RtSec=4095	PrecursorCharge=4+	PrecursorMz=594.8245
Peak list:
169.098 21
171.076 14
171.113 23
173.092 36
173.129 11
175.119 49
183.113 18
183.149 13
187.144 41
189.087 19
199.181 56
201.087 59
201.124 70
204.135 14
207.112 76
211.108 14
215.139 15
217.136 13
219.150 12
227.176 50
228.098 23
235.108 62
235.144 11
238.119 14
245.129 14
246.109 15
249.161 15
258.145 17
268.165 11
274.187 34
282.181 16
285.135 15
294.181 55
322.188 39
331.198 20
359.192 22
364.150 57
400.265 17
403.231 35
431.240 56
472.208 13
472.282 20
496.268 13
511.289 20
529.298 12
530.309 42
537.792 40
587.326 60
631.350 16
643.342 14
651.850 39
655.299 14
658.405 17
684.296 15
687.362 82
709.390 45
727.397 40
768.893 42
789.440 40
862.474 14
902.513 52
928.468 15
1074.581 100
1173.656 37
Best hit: VVNEVLSTVDFVAPDDRVVFR
Confidence in the match: 0.60
Neutral mass: 2375.269 Da
Annotation: y1 175.119; y2 322.188; y9 1074.581; y9++ 537.792; y10 1173.656; y10++ 587.326; y11-H2O++ 651.850

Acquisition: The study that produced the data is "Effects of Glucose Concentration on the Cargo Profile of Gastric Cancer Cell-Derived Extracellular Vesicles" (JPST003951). Organism(s): Mus musculus. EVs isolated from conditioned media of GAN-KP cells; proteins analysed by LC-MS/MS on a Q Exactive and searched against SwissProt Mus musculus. Sample conditions: strain: GAN-KP gastric cancer cells; material: extracellular vesicles from conditioned medium. enzyme=trypsin. Acquisition instrument: Q Exactive.